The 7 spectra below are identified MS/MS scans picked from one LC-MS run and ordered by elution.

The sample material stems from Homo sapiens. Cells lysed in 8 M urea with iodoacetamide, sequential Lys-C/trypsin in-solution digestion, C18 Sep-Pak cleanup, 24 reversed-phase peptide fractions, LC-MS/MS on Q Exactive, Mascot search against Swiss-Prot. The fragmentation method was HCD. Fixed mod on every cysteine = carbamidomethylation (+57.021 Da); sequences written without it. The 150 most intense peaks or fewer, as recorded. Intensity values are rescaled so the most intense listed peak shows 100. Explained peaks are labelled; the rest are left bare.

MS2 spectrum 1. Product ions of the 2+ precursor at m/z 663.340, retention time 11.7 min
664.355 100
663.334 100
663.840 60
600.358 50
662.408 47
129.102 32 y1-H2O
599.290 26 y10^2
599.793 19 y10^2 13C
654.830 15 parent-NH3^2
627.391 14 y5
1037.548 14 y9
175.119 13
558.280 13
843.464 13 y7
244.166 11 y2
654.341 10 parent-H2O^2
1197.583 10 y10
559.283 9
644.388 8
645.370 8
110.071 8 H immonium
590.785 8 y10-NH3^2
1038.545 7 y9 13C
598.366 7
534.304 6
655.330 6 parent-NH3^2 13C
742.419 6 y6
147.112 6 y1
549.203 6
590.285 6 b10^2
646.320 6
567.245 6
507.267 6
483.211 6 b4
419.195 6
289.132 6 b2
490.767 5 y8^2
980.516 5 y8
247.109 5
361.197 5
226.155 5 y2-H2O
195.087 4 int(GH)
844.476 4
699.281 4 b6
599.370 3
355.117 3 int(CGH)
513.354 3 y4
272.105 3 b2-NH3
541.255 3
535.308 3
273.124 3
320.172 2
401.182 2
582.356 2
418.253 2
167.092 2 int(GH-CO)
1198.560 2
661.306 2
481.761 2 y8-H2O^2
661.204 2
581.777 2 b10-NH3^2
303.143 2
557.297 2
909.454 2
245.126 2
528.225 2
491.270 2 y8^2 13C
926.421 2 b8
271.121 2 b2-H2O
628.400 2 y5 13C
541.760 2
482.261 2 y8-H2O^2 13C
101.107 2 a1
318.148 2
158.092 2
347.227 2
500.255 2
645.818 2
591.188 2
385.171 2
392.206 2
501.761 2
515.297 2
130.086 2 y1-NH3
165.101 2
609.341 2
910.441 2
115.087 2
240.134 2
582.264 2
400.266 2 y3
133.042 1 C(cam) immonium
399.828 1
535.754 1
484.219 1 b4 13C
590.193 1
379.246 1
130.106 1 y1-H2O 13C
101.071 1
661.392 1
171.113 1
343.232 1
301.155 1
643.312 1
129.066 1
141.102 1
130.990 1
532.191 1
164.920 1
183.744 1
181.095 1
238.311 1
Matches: {"KCGHTN[+0.9840]NLRPK": "secure, 99%"}
Formula: C54H92N20O17S
Matched intensity: 34%
Bonds covered: 10 of 10

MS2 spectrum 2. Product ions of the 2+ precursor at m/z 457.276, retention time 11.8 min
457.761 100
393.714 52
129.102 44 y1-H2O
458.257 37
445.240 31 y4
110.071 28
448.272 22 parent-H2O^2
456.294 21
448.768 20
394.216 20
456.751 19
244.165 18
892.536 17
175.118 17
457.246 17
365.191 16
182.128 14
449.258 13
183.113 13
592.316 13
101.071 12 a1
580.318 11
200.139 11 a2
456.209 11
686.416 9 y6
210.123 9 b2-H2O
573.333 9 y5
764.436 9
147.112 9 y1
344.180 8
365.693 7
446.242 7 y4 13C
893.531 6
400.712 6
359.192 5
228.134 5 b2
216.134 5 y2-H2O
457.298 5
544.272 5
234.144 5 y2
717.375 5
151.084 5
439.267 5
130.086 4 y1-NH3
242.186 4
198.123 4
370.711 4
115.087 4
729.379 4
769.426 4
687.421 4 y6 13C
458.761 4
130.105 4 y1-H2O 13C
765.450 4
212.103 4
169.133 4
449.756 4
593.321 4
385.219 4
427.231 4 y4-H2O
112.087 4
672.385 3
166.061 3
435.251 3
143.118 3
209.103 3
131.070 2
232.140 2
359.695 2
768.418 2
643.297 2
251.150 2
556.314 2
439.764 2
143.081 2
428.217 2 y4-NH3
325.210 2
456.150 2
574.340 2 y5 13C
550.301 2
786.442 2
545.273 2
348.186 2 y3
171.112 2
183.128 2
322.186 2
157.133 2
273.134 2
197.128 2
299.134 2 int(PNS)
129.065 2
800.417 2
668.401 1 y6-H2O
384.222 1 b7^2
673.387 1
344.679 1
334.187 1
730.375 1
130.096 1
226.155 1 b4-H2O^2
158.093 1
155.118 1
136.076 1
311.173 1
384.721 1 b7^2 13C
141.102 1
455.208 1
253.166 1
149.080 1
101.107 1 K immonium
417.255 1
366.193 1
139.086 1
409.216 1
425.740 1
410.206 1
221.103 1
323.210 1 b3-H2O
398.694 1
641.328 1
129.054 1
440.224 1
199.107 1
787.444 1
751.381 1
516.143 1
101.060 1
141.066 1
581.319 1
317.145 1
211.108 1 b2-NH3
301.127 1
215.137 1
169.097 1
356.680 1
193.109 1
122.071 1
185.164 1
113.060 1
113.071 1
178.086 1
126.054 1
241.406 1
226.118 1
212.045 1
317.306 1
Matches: {"QVIKPNSK": "secure, 99%"}
Formula: C40H72N12O12
Matched intensity: 23%
Bonds covered: 6 of 7

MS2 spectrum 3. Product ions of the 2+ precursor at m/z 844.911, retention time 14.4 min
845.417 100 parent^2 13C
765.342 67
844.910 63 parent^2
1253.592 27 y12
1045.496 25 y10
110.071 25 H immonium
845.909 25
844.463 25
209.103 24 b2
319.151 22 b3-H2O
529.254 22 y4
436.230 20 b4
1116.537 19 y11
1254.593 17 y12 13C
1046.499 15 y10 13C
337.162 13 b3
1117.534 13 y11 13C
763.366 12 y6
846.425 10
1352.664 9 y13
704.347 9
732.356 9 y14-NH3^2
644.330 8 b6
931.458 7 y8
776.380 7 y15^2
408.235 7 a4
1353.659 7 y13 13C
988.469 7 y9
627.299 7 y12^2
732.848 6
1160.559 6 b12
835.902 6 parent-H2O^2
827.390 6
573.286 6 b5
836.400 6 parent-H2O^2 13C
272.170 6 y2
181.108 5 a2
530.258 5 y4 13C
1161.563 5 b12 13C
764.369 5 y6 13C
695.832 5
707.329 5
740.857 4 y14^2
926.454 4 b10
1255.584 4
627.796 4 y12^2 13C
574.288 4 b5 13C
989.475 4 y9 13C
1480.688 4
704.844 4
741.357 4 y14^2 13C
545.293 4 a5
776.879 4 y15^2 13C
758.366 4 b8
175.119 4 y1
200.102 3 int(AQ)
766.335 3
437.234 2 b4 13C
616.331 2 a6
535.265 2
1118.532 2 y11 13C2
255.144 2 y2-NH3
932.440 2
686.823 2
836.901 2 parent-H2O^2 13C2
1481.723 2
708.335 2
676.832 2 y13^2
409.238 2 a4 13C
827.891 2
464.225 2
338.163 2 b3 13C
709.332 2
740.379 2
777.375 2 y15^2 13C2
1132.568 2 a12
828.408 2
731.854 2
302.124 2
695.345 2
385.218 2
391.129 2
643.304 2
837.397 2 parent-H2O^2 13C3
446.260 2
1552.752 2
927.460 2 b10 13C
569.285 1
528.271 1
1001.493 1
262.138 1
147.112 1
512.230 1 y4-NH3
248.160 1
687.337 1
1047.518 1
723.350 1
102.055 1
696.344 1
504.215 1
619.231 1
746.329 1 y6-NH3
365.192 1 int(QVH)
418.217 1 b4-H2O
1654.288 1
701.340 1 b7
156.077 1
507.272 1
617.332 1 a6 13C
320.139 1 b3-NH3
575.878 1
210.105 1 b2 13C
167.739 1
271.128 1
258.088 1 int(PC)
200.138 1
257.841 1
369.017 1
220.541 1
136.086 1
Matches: {"HAQVHAGGPAPHPCPR": "secure, 99%"}
Formula: C72H109N27O19S
Matched intensity: 72%
Bonds covered: 12 of 15

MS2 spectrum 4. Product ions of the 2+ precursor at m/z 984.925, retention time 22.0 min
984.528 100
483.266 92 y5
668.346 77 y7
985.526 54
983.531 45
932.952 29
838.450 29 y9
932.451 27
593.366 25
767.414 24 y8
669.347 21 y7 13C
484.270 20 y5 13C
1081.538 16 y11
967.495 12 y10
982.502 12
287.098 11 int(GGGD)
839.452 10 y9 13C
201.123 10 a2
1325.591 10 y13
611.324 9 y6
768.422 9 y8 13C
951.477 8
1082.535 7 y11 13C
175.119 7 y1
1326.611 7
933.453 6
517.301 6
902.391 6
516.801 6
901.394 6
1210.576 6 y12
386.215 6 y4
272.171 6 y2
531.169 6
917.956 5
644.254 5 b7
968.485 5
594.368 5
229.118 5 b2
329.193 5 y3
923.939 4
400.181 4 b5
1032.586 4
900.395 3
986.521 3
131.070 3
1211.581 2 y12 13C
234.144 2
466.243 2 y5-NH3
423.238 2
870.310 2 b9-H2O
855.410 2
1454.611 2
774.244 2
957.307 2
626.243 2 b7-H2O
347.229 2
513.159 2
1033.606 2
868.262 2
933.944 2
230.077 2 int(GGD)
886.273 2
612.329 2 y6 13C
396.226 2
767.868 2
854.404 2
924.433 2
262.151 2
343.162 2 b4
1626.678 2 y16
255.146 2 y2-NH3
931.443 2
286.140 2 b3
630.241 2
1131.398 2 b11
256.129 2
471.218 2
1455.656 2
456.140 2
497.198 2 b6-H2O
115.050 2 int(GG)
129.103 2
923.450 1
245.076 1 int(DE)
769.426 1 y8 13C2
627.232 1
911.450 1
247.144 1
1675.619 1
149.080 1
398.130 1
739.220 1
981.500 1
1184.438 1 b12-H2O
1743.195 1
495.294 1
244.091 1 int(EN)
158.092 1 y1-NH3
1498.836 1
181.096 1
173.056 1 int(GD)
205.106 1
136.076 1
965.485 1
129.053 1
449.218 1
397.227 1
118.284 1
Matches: {"DLGGGDEDENEAVGQPGGPR": "secure, 99%"}
Formula: C78H121N25O35
Matched intensity: 49%
Bonds covered: 17 of 19

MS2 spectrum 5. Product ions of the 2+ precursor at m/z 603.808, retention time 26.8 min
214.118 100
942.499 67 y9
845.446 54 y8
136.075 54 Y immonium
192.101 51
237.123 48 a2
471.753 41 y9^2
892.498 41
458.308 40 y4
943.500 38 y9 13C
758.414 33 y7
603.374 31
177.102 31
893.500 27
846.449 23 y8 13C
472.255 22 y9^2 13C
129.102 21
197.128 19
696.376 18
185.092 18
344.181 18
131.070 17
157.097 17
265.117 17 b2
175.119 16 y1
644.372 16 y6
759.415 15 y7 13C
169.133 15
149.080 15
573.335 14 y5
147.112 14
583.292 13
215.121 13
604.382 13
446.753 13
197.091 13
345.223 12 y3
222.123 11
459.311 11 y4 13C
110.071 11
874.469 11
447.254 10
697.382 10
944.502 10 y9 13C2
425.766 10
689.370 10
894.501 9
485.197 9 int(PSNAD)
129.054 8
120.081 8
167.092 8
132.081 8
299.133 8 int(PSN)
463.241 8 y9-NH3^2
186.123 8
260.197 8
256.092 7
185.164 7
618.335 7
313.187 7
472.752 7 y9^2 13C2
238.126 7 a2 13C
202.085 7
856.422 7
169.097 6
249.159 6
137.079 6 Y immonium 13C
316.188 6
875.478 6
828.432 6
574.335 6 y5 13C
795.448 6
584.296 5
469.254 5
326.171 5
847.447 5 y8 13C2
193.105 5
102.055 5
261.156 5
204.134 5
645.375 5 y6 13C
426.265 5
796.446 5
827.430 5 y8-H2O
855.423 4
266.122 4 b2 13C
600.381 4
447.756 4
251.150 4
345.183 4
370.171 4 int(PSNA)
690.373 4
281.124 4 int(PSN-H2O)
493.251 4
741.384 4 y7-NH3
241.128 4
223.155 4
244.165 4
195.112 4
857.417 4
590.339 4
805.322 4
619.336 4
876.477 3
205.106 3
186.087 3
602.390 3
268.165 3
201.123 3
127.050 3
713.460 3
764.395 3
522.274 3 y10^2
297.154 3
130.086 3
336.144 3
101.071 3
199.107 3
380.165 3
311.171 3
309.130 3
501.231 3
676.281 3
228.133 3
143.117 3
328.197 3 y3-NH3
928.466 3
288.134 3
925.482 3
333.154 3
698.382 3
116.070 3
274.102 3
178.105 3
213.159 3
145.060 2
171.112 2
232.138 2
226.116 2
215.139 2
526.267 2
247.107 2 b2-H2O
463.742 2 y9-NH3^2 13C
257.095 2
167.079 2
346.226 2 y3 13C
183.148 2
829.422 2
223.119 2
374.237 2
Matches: {"YTPSNADIGLR": "secure, 99%"}
Formula: C52H83N15O18
Matched intensity: 40%
Bonds covered: 9 of 10

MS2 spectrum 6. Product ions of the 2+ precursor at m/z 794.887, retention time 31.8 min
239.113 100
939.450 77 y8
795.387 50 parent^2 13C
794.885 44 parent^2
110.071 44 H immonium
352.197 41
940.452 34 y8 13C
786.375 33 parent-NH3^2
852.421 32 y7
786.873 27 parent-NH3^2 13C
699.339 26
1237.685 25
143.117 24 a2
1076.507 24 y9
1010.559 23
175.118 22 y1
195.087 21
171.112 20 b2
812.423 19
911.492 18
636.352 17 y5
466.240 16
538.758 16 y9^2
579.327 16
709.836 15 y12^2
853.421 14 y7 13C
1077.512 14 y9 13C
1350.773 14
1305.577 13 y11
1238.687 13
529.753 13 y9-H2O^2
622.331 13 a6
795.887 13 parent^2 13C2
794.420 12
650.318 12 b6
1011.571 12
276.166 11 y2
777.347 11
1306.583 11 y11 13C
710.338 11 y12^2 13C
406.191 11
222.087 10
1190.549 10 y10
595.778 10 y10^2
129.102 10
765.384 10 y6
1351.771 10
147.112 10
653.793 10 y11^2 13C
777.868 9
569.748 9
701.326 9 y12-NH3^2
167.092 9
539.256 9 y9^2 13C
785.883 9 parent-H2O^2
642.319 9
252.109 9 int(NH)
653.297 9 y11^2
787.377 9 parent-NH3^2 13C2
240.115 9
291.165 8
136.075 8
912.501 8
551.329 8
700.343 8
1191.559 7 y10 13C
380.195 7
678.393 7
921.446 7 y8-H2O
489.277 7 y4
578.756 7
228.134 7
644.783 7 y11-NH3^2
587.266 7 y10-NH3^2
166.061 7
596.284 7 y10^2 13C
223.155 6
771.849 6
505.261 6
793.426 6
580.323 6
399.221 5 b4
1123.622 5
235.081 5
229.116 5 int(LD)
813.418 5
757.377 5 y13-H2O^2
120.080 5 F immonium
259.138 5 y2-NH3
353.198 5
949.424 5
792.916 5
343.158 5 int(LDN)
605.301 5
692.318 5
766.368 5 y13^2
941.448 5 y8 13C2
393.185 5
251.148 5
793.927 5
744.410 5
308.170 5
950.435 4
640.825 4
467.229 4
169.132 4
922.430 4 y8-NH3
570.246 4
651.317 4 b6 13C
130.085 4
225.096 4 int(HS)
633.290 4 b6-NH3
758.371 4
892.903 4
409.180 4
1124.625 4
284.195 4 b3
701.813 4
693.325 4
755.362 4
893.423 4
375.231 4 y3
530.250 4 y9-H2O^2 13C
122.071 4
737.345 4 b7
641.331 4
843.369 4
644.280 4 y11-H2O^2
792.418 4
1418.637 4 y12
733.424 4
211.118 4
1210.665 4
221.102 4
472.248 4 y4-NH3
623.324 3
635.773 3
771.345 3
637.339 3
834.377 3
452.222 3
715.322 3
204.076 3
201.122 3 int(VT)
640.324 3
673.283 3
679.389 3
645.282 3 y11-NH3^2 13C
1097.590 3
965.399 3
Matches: {"GLLDNHSSEFNVTR": "secure, 99%"}
Formula: C67H105N21O24
Matched intensity: 52%
Bonds covered: 13 of 13

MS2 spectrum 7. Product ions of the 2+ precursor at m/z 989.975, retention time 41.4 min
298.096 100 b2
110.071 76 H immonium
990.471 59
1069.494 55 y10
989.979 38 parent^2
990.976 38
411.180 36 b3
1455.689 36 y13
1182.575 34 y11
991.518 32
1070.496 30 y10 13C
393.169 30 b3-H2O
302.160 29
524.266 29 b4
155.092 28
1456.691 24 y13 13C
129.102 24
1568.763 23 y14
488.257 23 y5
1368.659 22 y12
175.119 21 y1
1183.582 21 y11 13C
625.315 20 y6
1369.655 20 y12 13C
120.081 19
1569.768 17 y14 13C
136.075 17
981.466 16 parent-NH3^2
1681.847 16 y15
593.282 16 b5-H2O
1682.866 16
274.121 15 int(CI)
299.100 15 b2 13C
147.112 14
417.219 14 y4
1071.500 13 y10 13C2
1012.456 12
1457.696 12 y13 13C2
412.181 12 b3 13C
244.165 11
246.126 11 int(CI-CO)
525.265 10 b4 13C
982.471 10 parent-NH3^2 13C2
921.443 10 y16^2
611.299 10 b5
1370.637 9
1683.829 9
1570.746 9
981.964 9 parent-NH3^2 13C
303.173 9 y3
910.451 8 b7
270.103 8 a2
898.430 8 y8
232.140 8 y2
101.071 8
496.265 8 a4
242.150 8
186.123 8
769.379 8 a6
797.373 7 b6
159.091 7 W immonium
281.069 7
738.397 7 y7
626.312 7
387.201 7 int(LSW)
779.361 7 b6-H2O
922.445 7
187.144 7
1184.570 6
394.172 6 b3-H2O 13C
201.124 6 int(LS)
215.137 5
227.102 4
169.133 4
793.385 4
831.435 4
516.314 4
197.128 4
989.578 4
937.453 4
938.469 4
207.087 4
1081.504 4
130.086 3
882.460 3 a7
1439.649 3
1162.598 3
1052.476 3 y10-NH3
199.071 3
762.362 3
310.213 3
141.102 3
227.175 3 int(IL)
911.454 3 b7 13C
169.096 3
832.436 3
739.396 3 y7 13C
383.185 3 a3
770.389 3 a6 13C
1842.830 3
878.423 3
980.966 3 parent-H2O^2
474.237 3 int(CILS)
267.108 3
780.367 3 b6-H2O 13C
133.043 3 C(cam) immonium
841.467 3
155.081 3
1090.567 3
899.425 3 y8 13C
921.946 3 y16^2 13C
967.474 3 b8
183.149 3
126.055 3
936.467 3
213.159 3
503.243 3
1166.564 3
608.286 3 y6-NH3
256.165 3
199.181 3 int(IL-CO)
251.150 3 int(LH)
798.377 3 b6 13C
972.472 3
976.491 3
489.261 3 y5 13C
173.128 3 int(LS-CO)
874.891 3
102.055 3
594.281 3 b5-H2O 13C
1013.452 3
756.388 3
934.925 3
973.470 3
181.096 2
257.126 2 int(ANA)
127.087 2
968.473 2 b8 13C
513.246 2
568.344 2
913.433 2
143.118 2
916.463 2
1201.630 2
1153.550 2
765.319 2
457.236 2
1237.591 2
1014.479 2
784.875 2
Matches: {"HCILSWLGNCLHANAGR": "secure, 99%"}
Formula: C84H131N29O23S2
Matched intensity: 65%
Bonds covered: 16 of 16